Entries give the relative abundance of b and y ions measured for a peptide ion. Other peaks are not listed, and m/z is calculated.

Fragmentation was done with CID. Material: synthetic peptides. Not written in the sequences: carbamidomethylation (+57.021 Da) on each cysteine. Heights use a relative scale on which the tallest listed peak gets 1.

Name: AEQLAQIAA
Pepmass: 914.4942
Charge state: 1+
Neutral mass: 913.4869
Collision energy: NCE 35
m/z	norm. int.	label
329.1456	0.01	b3
402.2347	0.02	y4
442.2296	0.02	b4
473.2718	0.01	y5
513.2667	0.07	b5
641.3253	0.17	b6
714.4145	0.03	y7
754.4094	1.00	b7
825.4465	0.84	b8

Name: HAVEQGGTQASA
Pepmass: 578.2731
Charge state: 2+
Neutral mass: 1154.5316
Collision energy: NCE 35
m/z	norm. int.	label
177.0870	0.04	y2
248.1241	0.06	y3
308.1717	0.02	b3
376.1827	0.04	y4
390.6854	0.01	b8(2+)
437.2143	0.09	b4
454.7147	0.10	b9(2+)
477.2303	0.05	y5
490.2332	0.65	b10(2+)
534.2518	1.00	y6
565.2729	0.12	b5
591.2733	0.07	y7
622.2944	0.04	b6
679.3158	0.05	b7
719.3318	0.08	y8
780.3635	0.12	b8
908.4221	0.25	b9
979.4592	0.41	b10

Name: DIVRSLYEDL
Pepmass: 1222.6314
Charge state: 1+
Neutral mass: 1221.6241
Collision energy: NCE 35
m/z	norm. int.	label
484.2878	0.03	b4
571.3198	0.01	b5
684.4039	0.02	b6
847.4672	0.04	b7
895.4520	0.01	y7
976.5098	0.30	b8
994.5204	0.16	y8
1091.5367	1.00	b9
1107.6045	0.39	y9

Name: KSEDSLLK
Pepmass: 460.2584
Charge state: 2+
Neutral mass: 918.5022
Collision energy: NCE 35
m/z	norm. int.	label
147.1128	0.11	y1
216.1343	0.04	b2
260.1969	0.09	y2
274.1216	0.04	b5(2+)
288.1736	0.05	y5(2+)
330.6636	0.04	b6(2+)
345.1768	0.05	b3
373.2809	0.05	y3
387.2056	0.04	b7(2+)
396.2109	0.03	y7(2+)
547.2358	0.05	b5
575.3399	0.08	y5
660.3199	0.14	b6
704.3825	0.20	y6
773.4039	0.31	b7
791.4146	1.00	y7

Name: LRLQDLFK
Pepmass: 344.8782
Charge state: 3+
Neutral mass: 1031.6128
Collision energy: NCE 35
m/z	norm. int.	label
135.5999	0.04	b2(2+)
147.1128	0.07	y1
192.1419	0.04	b3(2+)
204.1363	0.10	y3(2+)
256.1712	0.51	b4(2+)
261.6497	0.10	y4(2+)
270.1924	0.52	b2
294.1812	0.73	y2
313.6847	0.54	b5(2+)
325.6790	0.07	y5(2+)
370.2267	0.27	b6(2+)
382.2211	0.82	y6(2+)
383.2765	0.15	b3
407.2653	0.48	y3
443.7609	0.07	b7(2+)
460.2716	0.55	y7(2+)
511.3351	0.10	b4
522.2922	1.00	y4
626.3621	0.20	b5
650.3508	0.04	y5
739.4461	0.03	b6

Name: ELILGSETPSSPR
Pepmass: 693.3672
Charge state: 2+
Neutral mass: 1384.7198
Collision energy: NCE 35
m/z	norm. int.	label
243.1339	0.13	b2
272.1717	0.08	y2
356.2180	0.21	b3
359.2037	0.05	y3
446.2358	0.02	y4
459.2198	0.01	y9(2+)
469.3021	0.13	b4
515.7618	0.10	y10(2+)
526.3235	0.08	b5
543.2885	0.77	y5
572.3038	0.25	y11(2+)
613.3555	0.07	b6
644.3362	0.42	y6
742.3981	0.13	b7
773.3788	0.23	y7
843.4458	0.31	b8
860.4108	0.29	y8
917.4323	1.00	y9
1027.5306	0.04	b10
1030.5164	0.50	y10
1114.5626	0.07	b11
1143.6005	0.04	y11

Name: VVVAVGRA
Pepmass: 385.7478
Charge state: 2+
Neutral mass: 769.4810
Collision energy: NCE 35
m/z	norm. int.	label
199.1441	0.43	b2
246.1561	0.01	y2
286.6794	0.13	y6(2+)
298.2125	0.15	b3
303.1775	0.25	y3
336.2136	0.01	y7(2+)
341.2239	0.22	b7(2+)
369.2496	0.37	b4
402.2459	0.18	y4
468.3181	0.25	b5
473.2831	0.27	y5
525.3395	0.01	b6
572.3515	1.00	y6
671.4199	0.01	y7
681.4406	0.02	b7

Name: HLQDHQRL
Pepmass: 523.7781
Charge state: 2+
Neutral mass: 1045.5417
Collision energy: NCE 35
m/z	norm. int.	label
251.1503	0.67	b2
288.2030	0.05	y2
379.2088	0.05	b3
380.1803	0.02	b6(2+)
398.7067	0.09	y6(2+)
416.2616	0.15	y3
455.2487	0.34	y7(2+)
458.2308	0.31	b7(2+)
494.2358	0.77	b4
553.3205	0.88	y4
631.2947	0.14	b5
668.3475	0.30	y5
759.3533	0.01	b6
796.4060	1.00	y6
909.4901	0.06	y7

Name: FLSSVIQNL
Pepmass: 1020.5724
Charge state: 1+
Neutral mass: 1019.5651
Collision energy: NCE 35
m/z	norm. int.	label
348.1918	0.08	b3
374.2034	0.11	y3
487.2875	0.48	y4
534.2922	0.46	b5
586.3559	0.13	y5
647.3763	0.45	b6
673.3879	0.13	y6
760.4199	0.26	y7
775.4349	0.60	b7
873.5040	0.07	y8
889.4778	1.00	b8

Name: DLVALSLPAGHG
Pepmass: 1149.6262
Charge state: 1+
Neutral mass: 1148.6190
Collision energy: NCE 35
m/z	norm. int.	label
399.2238	0.02	b4
438.2096	1.00	y5
512.3079	0.03	b5
551.2936	0.17	y6
599.3399	0.07	b6
638.3256	0.21	y7
712.4240	0.07	b7
751.4097	0.19	y8
822.4468	0.22	y9
921.5153	0.08	y10
937.5353	0.03	b10
1034.5994	0.24	y11
1074.5942	0.71	b11